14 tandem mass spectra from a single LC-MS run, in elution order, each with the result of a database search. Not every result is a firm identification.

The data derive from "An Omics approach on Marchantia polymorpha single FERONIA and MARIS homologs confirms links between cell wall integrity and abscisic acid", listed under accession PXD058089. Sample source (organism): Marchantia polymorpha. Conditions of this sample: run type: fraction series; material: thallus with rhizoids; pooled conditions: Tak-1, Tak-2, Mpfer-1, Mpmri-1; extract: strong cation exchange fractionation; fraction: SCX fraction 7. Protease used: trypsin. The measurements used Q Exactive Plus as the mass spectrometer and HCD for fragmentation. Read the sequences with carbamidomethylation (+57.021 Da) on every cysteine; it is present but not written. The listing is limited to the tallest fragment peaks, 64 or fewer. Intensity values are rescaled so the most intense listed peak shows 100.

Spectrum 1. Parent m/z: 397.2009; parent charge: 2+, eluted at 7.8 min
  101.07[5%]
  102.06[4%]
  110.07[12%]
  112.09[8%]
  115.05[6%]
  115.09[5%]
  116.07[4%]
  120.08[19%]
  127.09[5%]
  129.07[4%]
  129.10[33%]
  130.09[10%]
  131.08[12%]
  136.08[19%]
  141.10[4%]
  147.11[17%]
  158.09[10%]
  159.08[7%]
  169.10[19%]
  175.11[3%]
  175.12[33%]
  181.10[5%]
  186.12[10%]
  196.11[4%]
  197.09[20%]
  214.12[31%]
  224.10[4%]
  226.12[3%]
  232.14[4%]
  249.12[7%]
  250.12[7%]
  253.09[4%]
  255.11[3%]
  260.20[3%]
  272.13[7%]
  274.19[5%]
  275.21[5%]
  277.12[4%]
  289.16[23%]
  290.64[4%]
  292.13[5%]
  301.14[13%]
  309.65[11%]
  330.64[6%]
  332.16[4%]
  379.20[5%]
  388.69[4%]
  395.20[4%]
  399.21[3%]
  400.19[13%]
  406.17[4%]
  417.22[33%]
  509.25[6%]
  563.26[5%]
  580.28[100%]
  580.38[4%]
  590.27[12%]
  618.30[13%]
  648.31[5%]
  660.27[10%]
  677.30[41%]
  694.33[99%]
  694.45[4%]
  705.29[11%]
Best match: QFTQGGR (0.75)
Peak identities: 175.12 y1 | 232.14 y2 | 289.16 y3 | 417.22 y4 | 158.09 y1-NH3 | 272.13 y3-NH3 | 399.21 y4-H2O | 400.19 y4-NH3 | 648.31 y6-NH3 | 101.07 a1 | 388.69 precursor-NH3++ | 112.09 imm. R-NH3 | 120.08 imm. F

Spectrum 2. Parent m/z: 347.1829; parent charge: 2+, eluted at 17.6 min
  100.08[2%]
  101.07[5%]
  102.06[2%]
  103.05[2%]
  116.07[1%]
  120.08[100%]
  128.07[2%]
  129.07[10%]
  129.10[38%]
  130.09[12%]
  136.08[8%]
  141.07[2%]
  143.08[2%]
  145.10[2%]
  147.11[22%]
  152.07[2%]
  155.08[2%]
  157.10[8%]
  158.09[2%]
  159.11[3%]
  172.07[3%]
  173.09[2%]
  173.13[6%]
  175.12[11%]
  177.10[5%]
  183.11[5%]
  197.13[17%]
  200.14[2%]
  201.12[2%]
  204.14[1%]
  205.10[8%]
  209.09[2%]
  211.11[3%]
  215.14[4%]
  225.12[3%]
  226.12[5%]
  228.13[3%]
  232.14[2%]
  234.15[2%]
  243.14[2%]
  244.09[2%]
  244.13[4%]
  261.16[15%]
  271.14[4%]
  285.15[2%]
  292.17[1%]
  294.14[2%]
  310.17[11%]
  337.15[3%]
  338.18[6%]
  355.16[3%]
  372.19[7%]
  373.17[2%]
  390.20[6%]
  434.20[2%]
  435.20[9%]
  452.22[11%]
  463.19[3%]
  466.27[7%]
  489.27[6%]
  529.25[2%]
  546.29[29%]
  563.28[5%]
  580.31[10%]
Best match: no confident match

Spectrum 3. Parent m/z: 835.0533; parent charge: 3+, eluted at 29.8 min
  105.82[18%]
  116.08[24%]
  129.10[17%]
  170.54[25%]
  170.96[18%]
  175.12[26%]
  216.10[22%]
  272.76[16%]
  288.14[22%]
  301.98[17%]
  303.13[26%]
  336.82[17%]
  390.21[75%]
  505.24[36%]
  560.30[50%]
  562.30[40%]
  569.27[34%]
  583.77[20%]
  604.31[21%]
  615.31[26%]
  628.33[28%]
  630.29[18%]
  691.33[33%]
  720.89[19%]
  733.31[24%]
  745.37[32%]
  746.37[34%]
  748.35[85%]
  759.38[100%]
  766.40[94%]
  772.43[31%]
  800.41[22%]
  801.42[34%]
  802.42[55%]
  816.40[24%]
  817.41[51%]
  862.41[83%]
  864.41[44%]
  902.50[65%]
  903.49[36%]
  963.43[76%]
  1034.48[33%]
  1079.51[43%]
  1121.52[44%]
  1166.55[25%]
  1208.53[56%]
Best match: no peptide assigned

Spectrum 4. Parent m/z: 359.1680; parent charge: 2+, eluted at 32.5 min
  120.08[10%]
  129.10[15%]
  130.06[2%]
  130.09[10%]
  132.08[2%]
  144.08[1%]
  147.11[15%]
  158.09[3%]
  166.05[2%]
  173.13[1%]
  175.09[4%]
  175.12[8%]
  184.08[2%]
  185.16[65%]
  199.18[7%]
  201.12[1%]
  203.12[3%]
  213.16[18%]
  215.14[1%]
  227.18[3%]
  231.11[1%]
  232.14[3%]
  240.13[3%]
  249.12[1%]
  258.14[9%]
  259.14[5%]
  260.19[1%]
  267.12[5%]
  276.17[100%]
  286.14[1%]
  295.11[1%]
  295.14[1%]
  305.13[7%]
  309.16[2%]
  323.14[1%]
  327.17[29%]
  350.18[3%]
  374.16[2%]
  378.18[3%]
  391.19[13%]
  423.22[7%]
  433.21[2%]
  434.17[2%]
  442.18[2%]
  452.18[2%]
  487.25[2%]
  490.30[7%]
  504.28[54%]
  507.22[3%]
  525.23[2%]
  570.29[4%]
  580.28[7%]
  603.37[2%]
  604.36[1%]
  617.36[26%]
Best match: no confident match

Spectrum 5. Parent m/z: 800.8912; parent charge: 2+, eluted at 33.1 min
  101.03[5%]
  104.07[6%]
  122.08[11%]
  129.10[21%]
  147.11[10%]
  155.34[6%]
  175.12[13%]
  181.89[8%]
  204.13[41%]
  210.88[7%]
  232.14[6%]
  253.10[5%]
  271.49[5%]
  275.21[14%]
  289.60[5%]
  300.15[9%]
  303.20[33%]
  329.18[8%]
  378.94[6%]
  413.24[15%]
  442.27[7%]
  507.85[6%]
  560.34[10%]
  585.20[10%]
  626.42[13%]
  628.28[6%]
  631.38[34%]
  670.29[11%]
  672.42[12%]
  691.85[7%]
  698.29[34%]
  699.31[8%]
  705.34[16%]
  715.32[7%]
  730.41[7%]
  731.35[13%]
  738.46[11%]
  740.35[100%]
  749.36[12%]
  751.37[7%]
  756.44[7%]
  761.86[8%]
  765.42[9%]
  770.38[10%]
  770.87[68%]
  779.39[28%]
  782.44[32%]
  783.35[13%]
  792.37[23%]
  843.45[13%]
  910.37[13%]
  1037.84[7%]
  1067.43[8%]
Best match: no peptide assigned

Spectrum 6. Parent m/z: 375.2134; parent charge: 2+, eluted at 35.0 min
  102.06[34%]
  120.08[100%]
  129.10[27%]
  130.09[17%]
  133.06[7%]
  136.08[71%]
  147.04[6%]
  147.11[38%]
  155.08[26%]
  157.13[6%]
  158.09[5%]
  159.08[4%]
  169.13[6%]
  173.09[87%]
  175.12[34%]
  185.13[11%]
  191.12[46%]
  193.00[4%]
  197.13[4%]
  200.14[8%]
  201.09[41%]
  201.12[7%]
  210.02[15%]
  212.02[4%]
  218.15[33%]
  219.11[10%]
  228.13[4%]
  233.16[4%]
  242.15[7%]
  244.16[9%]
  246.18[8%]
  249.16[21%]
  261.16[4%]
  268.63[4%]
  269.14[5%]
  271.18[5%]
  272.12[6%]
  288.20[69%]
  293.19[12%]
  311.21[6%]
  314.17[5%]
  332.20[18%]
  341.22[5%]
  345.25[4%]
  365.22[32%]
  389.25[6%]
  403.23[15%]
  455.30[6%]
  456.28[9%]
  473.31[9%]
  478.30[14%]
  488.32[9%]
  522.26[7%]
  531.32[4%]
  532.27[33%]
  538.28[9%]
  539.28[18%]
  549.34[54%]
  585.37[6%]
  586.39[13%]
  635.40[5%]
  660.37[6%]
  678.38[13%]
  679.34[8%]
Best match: AEAIFAK (0.60) / AEALFAK (0.35)
I/L variants: identical fragment masses.
Peak identities (best match): 147.11 y1 | 218.15 y2 | 365.22 y3 | 478.30 y4 | 549.34 y5 | 678.38 y6 | 201.09 b2 | 272.12 b3 | 532.27 b5 | 129.10 y1-H2O | 130.09 y1-NH3 | 200.14 y2-H2O | 201.12 y2-NH3 | 660.37 y6-H2O | 173.09 a2 | 157.13 int(AI-CO) | 185.13 int(AI) | 191.12 int(FA-CO) | 219.11 int(FA) | 233.16 int(IF-CO) | 261.16 int(IF) | 314.17 int(EAI) | 332.20 int(AIF) | 403.23 int(AIFA) | 102.06 imm. E | 120.08 imm. F

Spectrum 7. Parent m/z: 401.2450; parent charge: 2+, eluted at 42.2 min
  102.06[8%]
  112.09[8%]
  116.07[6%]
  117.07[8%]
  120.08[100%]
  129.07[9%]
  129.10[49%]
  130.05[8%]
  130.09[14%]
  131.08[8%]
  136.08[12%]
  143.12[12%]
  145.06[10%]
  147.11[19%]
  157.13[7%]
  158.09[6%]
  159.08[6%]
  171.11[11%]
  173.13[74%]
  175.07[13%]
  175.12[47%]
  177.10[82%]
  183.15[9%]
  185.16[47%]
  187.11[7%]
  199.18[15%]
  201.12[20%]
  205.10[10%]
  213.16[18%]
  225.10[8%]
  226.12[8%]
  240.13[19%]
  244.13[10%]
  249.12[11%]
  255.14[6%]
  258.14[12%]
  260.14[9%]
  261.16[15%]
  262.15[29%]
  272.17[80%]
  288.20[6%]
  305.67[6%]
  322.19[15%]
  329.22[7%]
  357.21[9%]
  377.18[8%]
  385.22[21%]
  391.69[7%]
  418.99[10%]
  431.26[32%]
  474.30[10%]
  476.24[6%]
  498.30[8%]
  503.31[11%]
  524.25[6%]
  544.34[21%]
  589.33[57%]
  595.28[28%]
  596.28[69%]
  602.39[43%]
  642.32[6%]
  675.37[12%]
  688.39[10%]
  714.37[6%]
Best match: VLLVDSR (0.30) / VILVDSR (0.30) / IVDVISR (0.20) / GSLIGINK (0.10)
Peak identities (best match): 175.12 y1 | 262.15 y2 | 377.18 y3 | 476.24 y4 | 589.33 y5 | 213.16 b2 | 158.09 y1-NH3 | 185.16 a2 | 112.09 imm. R-NH3

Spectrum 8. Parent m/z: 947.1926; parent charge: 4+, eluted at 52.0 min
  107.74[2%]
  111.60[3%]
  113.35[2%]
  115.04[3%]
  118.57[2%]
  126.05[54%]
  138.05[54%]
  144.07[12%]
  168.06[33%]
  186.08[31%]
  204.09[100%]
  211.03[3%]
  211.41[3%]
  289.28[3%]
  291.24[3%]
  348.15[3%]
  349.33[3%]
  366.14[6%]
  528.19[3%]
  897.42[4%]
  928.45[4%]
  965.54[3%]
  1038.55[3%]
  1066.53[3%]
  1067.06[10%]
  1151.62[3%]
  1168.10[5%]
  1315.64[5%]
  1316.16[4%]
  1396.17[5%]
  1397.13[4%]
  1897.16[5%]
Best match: no peptide assigned

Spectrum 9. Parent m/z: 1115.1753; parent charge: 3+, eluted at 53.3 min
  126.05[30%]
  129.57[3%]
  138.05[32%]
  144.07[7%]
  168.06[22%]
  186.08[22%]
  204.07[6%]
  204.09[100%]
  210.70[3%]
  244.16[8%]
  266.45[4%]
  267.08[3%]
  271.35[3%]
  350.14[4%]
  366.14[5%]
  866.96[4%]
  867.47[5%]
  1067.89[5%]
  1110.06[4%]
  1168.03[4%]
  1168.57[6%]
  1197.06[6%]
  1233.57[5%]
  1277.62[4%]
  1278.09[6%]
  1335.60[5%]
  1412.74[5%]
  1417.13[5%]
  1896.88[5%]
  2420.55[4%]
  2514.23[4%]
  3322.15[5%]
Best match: unassigned

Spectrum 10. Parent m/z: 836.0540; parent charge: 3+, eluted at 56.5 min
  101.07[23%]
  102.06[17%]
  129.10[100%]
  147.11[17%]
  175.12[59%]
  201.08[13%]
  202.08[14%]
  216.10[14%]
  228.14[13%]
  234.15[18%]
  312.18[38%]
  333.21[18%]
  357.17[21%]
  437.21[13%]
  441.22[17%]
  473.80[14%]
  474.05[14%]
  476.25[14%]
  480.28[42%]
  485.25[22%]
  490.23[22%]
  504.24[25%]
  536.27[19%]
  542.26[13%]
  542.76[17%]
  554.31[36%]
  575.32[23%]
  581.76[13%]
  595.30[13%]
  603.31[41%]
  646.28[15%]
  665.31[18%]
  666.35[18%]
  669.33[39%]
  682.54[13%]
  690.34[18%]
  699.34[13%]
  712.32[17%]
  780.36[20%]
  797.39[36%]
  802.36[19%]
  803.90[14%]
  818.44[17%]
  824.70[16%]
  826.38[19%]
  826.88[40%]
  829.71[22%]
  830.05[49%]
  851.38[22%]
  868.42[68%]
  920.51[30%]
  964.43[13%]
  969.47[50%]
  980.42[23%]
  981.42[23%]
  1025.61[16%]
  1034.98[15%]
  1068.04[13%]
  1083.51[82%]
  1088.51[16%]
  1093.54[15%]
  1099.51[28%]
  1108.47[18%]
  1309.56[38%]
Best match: no confident match

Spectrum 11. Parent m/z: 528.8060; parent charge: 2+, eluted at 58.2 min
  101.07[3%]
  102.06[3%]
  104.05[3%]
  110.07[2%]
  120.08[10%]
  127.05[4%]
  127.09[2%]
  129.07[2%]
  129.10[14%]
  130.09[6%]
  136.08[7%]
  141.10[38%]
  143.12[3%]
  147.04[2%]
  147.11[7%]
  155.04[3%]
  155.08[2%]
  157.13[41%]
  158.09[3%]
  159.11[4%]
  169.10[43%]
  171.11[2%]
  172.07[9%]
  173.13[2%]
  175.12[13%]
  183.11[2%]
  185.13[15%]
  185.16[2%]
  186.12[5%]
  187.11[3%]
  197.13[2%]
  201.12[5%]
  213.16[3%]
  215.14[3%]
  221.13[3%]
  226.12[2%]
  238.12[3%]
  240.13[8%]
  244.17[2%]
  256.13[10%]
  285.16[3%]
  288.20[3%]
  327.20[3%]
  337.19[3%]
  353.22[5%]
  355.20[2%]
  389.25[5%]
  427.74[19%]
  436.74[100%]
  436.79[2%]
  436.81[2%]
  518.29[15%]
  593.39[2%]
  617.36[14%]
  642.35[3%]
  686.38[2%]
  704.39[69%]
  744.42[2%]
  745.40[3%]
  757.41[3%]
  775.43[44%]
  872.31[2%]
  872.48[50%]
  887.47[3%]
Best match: no confident match

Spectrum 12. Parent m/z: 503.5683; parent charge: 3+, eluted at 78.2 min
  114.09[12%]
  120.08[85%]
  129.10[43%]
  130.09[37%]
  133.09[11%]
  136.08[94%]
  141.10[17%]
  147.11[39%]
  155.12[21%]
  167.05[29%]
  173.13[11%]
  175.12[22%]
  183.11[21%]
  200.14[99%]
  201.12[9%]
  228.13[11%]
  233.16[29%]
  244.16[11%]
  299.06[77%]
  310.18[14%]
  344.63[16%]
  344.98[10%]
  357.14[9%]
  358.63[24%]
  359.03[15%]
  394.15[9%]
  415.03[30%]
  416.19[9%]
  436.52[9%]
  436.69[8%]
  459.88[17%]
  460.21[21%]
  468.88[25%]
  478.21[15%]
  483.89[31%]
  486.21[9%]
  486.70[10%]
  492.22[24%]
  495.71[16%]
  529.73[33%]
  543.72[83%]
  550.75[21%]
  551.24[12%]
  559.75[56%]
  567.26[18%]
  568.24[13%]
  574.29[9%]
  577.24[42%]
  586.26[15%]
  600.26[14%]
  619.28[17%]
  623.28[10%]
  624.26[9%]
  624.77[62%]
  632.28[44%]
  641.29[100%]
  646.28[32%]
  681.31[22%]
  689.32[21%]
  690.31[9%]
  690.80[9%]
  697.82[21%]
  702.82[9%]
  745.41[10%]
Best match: unassigned

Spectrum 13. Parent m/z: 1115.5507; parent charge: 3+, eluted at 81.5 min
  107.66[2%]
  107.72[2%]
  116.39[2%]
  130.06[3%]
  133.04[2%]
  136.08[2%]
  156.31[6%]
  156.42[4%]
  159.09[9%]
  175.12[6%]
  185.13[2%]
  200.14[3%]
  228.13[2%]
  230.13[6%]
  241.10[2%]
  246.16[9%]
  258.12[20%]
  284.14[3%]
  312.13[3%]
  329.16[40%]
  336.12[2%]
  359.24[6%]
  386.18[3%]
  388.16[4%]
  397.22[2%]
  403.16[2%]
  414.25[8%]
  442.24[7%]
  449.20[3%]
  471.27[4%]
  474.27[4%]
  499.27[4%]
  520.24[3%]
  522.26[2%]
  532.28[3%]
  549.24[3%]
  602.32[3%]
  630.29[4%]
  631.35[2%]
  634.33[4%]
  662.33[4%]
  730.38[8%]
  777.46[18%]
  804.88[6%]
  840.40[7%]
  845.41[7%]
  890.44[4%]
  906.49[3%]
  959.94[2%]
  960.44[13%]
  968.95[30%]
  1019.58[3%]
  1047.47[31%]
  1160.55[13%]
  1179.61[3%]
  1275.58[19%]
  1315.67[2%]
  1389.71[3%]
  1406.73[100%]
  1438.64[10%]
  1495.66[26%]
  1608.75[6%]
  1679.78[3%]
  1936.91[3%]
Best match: unassigned

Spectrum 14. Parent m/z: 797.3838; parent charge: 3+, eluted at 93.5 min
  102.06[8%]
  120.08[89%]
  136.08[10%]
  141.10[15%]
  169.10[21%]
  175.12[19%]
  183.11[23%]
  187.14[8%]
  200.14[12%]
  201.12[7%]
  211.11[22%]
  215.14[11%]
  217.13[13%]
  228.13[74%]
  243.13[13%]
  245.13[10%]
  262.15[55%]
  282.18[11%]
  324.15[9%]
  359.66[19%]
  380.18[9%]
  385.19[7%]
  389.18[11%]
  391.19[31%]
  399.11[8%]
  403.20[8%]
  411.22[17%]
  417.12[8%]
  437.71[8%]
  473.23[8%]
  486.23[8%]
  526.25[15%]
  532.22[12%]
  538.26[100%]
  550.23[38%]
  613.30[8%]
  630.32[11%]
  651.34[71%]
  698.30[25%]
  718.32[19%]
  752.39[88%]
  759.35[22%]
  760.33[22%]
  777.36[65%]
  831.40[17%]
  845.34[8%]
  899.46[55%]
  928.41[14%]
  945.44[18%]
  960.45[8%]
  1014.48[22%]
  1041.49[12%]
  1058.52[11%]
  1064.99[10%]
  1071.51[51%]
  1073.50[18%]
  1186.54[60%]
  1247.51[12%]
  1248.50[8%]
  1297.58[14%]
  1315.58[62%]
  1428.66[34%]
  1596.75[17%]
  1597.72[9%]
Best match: no confident match